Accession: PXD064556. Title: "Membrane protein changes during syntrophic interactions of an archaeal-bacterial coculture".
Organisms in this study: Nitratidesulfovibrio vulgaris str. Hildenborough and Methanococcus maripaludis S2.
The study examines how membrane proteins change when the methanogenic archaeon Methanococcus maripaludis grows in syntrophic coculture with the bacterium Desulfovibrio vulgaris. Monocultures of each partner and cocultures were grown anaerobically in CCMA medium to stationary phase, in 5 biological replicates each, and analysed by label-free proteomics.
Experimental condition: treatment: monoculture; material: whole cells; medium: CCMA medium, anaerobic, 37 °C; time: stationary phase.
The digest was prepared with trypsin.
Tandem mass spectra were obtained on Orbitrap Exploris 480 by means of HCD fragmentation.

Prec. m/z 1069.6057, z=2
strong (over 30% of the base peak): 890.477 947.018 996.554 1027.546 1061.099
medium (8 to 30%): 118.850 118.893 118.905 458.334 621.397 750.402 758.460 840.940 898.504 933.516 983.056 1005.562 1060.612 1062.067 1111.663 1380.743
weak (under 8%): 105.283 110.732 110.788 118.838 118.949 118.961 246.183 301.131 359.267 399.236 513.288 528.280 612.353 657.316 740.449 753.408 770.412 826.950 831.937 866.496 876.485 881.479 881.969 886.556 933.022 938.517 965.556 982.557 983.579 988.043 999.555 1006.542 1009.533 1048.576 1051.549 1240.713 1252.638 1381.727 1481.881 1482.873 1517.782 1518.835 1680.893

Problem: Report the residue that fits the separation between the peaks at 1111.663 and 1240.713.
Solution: The residue mass of glutamate (E) is 129.043, which matches the gap of 129.050.

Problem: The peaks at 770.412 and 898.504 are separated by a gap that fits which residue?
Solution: Subtraction gives 128.092, which matches the residue mass of lysine (K) (128.095).

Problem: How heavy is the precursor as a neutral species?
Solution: Multiplying (m/z − 1.00728) by 2 gives a neutral mass of 2137.197 Da.

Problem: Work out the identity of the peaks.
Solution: b16++ at 996.554 | b15++ at 947.018 | precursor-NH3++ at 1061.099 | b14++ at 890.477 | b8 at 1027.546 | precursor-H2O++ at 1060.612 | y9 at 1111.663 | b13++ at 840.940 | y6 at 758.460 | b11 at 1380.743 | b7 at 898.504 | y5 at 621.397 | y4 at 458.334 | b12-H2O++ at 750.402 | y16-NH3++ at 983.056 | b5 at 657.316 | b16-NH3++ at 988.043 | y16-H2O++ at 982.557 | y3 at 359.267 | b3 at 399.236 | b4 at 528.280 | b15-NH3++ at 938.517 | b7-NH3 at 881.479 | internal PQKHYV at 753.408 | b6 at 770.412 | b13 at 1680.893 | b14-NH3++ at 881.969 | y10 at 1240.713 | y7 at 886.556 | b8-H2O at 1009.533 | b13-H2O++ at 831.937 | y10-NH3++ at 612.353 | y12 isotope at 1482.873 | y12 at 1481.881 | internal HY at 301.131 | y2 at 246.183 | a8 at 999.555

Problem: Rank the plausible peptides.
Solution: RIEEELKEPQKHYVLVK (99%)

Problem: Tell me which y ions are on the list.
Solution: y2, y3, y4, y5, y6, y7, y9, y10 and y12.

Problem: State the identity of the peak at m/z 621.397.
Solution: The signal at m/z 621.397 corresponds to y5, namely the last 5 residues (YVLVK), charge 1+.